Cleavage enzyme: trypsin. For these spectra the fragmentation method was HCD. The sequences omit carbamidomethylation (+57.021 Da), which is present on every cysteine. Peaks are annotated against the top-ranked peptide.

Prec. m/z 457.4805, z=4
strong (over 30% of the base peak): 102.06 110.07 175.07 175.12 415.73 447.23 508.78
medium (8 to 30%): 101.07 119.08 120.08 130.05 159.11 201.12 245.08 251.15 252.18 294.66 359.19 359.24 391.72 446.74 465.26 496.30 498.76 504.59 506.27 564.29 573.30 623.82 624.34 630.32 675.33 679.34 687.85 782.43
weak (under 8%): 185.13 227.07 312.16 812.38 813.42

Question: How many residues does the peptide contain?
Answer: 15 amino acid residues.

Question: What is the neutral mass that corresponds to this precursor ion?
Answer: 1825.893 Da = 4 × (m/z − 1.00728).

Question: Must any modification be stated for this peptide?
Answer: Negative.

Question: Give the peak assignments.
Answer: imm Q (101.07); imm E (102.06); imm H (110.07); a2+ (175.07); y1+ (175.12); internal SL (201.12); internal LH (251.15); y4++ (294.66); y5++ (359.19); y6++ (415.73); y7++ (465.26); y12+++ (504.59); y8++ (508.78); y9-H2O++ (564.29); y9++ (573.30); y10++ (623.82); y11-NH3++ (679.34); y11++ (687.85); y6-NH3+ (813.42)

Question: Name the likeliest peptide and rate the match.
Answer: DSLHQTESVLEEQRR
Assignment confidence: high